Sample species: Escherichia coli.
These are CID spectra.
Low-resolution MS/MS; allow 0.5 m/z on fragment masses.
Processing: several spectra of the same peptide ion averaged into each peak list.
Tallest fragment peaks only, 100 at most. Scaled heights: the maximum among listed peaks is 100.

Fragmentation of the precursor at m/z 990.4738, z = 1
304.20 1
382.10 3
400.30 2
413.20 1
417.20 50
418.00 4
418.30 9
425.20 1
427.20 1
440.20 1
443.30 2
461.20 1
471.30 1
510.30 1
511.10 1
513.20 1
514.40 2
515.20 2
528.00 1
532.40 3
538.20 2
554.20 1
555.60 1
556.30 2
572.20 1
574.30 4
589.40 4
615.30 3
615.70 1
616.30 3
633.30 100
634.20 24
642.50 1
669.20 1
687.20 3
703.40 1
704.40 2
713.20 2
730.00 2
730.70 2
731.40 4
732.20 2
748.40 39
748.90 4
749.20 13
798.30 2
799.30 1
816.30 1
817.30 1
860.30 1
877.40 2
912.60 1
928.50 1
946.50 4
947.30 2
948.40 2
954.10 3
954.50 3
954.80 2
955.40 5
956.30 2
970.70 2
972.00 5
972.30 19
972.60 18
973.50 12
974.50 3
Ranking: {"IEDTDLER": "confident, 99%"}
Chemical formula: C40H67N11O18 | Calculated mass: 989.4666 Da | Protein: Glutamate--tRNA ligase (gltX, P04805)
Assignments: 417.20 -> y3 | 633.30 -> y5 | 634.20 -> y5 isotope | 748.40 -> y6 | 972.30 -> precursor-H2O